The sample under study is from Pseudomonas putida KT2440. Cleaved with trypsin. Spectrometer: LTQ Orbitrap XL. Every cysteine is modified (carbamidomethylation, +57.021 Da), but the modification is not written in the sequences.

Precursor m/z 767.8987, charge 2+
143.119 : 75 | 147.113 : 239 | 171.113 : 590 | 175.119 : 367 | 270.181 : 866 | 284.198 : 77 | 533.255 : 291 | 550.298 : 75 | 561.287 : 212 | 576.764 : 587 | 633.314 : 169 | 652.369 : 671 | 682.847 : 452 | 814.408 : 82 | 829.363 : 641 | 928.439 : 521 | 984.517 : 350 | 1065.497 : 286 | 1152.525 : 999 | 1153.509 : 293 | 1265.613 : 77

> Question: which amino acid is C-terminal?
The residue is arginine (R).

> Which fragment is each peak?
175.12 = y1 +R, 829.36 = y6, 928.44 = y7 +V, 1065.50 = y8 +H, 533.26 = y8 2+, 1152.53 = y9 +S, 576.76 = y9 2+, 1265.61 = y10 +I, 633.31 = y10 2+, 682.85 = y11 2+ +V, 171.11 = b2 +VA, 270.18 = b3 +V, 143.12 = a2, 284.20 = int. AVI

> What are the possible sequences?
VAVISHVQEMHER - probable, 90%

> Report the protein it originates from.
Nuclease SbcCD subunit C (sbcC, Q88LB1), residues 1181 to 1193.

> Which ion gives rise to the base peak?
The m/z 1152.525 peak is y9, meaning the last 9 residues (SHVQEMHER), charge 1+.

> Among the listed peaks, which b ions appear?
b2 and b3.

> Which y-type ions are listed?
y1, y6, y7, y8, y9, y10 and y11.